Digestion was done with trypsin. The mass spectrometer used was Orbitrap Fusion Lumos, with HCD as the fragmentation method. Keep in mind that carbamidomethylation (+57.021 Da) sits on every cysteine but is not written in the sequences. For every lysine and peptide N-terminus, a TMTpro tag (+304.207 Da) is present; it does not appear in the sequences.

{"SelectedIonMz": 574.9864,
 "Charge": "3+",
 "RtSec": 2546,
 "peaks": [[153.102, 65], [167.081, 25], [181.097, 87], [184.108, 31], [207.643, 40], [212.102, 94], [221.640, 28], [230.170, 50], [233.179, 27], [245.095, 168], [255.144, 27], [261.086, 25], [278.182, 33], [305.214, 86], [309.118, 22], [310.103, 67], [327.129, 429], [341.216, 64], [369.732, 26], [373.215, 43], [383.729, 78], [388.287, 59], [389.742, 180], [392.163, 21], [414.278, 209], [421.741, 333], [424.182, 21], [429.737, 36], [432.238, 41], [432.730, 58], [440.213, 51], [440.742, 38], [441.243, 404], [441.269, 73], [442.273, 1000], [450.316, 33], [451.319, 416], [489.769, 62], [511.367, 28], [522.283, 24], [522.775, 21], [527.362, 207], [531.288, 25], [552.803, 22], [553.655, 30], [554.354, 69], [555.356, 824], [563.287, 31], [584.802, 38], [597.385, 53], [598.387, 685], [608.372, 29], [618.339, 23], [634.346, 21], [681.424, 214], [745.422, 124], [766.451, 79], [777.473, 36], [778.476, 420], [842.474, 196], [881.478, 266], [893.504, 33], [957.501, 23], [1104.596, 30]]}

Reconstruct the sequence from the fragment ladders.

Precursor m/z = 574.9864, charge = 3+, neutral mass = 1721.937 Da.

y-ion series, C-terminus onward, starting at 19.018 (water plus a proton):
y1 451.319: +432.301 = K(+304.21)
y2 598.387: +147.068 = F
y3 745.422: +147.035 = M(+15.99)
y4 842.474: +97.052 = P
y5 957.501: +115.027 = D
Subtracting the last y ion from MH+: 765.44 = a gap (residues unknown)

With a proton (1.007) as the starting point, the b ladder from the N-terminus reads:
b1 442.273: +441.266 = H with the terminal +304.21
b2 555.356: +113.083 = L/I
b4 766.451: +211.095 = perhaps N + P (order unknown)
b5 881.478: +115.027 = D

That gives HL[211.095 Da]DPM[+15.9949]FK; these steps do not settle the rest. Leu and Ile weigh the same, so both are written L.

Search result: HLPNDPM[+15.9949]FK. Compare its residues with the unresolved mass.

PN accounts for the 211.095 gap (calc. 211.096).
Its calculated mass is 1721.942 Da, and the precursor gives 1721.937.

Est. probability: 99%
Matched peaks: 442.273 is b1, 555.356 is b2, 598.387 is y2, 327.129 is internal PND, 778.476 is y4-CH4SO, 451.319 is y1, 441.243 is b5++, 421.741 is y4++, 881.478 is b5, 681.424 is y3-CH4SO, 414.278 is a1, 527.362 is a2, 842.474 is y4, 389.742 is y4-CH4SO++, 245.095 is internal PM[+15.9949], 745.422 is y3, 212.102 is internal PN, 305.214 is whole tag, 766.451 is b4, 383.729 is b4++, 341.216 is y3-CH4SO++, 489.769 is b6++, 432.730 is b5-NH3++, 440.213 is internal LPND, 373.215 is y3++, 432.238 is b5-H2O++, 584.802 is y7++, 893.504 is y5-CH4SO, 278.182 is b2++, 184.108 is internal PN-CO, 563.287 is b7++, 1104.596 is y7-CH4SO, 553.655 is p-CH4SO+++, 221.640 is b1++, 957.501 is y5, 552.803 is y7-CH4SO++, 392.163 is internal PM[+15.9949]F, 424.182 is internal PNDP